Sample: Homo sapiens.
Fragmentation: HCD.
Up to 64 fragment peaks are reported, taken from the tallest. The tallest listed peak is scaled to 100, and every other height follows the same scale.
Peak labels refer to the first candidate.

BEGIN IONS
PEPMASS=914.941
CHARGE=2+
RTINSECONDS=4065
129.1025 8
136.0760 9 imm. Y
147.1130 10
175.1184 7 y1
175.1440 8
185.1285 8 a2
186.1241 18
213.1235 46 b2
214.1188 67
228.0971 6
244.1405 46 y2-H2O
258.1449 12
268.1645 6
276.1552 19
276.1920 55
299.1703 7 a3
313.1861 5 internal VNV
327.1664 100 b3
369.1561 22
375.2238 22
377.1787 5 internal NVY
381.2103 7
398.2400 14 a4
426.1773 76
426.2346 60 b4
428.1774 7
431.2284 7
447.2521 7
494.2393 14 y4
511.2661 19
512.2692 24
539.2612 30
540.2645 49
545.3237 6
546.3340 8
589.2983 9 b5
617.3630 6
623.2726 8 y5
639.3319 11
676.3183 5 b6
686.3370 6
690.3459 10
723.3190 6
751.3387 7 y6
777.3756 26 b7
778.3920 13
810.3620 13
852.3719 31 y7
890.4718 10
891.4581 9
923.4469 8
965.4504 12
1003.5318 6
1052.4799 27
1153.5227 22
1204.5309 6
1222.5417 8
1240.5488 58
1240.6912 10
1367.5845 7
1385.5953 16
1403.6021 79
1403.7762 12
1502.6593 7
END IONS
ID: (ac)-AVNVYSTSITQETMSR (confidence 0.99)
PTMs: acetylation on the N-terminus | Calculated mass: 1827.8673 Da | Intensity explained: 32% | Bonds covered: 11 of 15 | Neutral mass: 1827.867 Da